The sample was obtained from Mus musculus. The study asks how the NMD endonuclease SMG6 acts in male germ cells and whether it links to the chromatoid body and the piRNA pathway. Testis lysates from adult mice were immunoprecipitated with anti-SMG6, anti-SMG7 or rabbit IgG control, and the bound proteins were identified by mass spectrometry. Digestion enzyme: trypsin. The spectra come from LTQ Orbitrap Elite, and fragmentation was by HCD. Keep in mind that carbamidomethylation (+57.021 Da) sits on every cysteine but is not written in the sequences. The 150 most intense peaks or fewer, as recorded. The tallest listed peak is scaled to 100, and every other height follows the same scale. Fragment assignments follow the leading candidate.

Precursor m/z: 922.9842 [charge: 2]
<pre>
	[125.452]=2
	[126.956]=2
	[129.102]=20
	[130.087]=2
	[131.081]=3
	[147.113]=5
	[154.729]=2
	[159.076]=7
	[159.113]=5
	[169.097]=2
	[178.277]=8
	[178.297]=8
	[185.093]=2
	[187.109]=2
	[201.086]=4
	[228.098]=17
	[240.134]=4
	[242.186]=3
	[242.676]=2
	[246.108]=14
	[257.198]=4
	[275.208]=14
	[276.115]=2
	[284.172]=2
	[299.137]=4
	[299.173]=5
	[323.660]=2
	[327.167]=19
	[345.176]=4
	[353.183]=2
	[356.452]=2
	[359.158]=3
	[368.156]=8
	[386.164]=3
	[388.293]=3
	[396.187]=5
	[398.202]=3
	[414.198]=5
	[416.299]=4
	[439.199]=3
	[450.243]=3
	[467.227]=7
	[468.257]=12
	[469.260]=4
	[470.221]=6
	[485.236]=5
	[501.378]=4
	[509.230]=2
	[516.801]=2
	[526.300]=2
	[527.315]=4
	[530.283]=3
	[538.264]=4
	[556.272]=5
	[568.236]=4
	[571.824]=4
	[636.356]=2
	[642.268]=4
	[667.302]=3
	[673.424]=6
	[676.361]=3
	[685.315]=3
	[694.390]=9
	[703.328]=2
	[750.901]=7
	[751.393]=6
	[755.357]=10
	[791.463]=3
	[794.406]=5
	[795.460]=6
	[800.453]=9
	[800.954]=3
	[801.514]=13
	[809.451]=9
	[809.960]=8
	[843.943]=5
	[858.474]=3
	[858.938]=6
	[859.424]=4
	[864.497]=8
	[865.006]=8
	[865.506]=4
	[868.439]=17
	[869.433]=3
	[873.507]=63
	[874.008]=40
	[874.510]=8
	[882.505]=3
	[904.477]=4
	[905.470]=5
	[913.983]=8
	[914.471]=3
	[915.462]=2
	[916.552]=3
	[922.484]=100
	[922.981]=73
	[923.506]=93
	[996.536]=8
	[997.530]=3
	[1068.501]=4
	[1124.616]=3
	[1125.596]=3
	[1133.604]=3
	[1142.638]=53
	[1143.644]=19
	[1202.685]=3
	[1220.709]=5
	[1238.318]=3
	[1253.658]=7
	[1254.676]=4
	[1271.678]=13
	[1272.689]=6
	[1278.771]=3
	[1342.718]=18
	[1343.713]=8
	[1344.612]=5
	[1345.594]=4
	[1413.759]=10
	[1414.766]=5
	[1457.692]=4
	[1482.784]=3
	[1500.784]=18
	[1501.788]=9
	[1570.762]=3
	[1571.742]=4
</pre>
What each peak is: {"147.113": "y1", "275.208": "y2", "388.293": "y3", "501.378": "y4", "673.424": "y6", "801.514": "y7", "916.552": "y8", "1142.638": "y10", "571.824": "y10^2", "1271.678": "y11", "636.356": "y11^2", "1342.718": "y12", "1413.759": "y13", "1500.784": "y14", "750.901": "y14^2", "843.943": "y16^2", "159.076": "b2", "246.108": "b3", "345.176": "b4", "703.328": "b8", "1344.612": "b14", "1457.692": "b15", "1570.762": "b16", "129.102": "y1-H2O", "130.087": "y1-NH3", "257.198": "y2-H2O", "1124.616": "y10-H2O", "1125.596": "y10-NH3", "1253.658": "y11-H2O", "1482.784": "y14-H2O", "228.098": "b3-H2O", "327.167": "b4-H2O", "414.198": "b5-H2O", "485.236": "b6-H2O", "556.272": "b7-H2O", "685.315": "b8-H2O", "131.081": "a2", "913.983": "precursor-H2O^2", "914.471": "precursor-NH3^2", "922.981": "precursor^2", "159.113": "int SV-CO", "169.097": "int SV-H2O", "187.109": "int SV", "201.086": "int AE", "242.186": "int IK", "359.158": "int SAAE", "470.221": "int PEDK", "642.268": "int PEDKGD", "1143.644": "y10+i", "1272.689": "y11+i", "1343.713": "y12+i", "1414.766": "y13+i", "1501.788": "y14+i"}
Interpretation: SASVSAAEPEDKGDIIKK
Certainty: 99%
Modifications: none
Error: +0.6 ppm
Cleavages seen: 14 of 17